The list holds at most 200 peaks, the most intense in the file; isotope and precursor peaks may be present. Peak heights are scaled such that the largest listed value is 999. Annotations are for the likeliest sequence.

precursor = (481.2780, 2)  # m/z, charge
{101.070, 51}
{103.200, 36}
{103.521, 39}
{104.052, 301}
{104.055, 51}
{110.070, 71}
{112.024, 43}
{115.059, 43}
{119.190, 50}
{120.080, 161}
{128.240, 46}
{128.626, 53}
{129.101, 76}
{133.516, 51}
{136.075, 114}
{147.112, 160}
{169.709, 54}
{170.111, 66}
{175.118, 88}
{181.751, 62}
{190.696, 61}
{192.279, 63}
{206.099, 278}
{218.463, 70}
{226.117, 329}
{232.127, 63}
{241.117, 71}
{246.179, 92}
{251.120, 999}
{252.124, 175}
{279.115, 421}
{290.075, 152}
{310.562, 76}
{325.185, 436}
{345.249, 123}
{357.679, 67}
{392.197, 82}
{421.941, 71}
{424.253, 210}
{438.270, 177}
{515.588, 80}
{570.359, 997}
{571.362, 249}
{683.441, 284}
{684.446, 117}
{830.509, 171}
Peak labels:
y(1)+	147.11
y(2)+	246.18
y(3)+	345.25
y(5)+	570.36
y(6)+	683.44
y(7)+	830.51
b(2)+	279.12
b(3)+	392.20
y(1)-H2O+	129.10
a(2)+	251.12
int PQ	226.12
int PQV	325.19
int PQVV	424.25
int LPQV	438.27
Q immonium	101.07
M immonium	104.05
F immonium	120.08
a(2)+ 13C	252.12
y(5)+ 13C	571.36
y(6)+ 13C	684.45
ID: MFLPQVVK
How sure: 0.99
Modifications: none; Calculated mass: 960.5467 Da; Error: -5.4 ppm; Cleavages seen: 6 of 7; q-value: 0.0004; Protein: Methionine synthase (Fjoh_1510, A5FJS4); Organism: Flavobacterium johnsoniae; Precursor neutral mass: 960.541 Da

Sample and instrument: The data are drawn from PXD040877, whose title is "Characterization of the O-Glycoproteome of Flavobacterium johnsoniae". In terms of species, the sample is from Flavobacterium johnsoniae UW101. Sample details: strain: UW101; material: soluble fraction; extract: SDS-PAGE gel bands, trypsin digest. Proteolysis: trypsin. Measured on Orbitrap Fusion Lumos.